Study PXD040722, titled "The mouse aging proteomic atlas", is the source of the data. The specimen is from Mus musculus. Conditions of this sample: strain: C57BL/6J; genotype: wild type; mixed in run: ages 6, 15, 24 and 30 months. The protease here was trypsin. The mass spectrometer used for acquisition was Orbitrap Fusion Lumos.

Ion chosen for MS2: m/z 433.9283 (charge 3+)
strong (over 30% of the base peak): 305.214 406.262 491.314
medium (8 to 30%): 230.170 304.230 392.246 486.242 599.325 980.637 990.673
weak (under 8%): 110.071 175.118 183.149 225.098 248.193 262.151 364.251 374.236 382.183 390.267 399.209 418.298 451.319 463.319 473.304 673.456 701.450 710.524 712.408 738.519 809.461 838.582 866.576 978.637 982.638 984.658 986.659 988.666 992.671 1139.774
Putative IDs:
  [+304.2071]-SVPIISHSR, confident, 99%
Modified residues: a TMTpro tag on the N-terminus
Molecular formula: C51[13C]7H99N15[15N]2O16
Calculated monoisotopic mass: 1298.7631 Da
Precursor error: -0.0 ppm
Share of listed intensity explained: 52%
Bond coverage: 8 of 8
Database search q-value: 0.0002
Protein: Ephexin-1 (Ngef, Q8CHT1)
Labelled peaks:
Imm-H: 110.071
y1: 175.118
internal SH: 225.098
y2: 262.151
intact tag: 305.214
a1: 364.251
y3-NH3: 382.183
b1: 392.246
y3: 399.209
a2: 463.319
b2-H2O: 473.304
y4: 486.242
b2: 491.314
y5: 599.325
a4: 673.456
b4: 701.450
y6: 712.408
y7: 809.461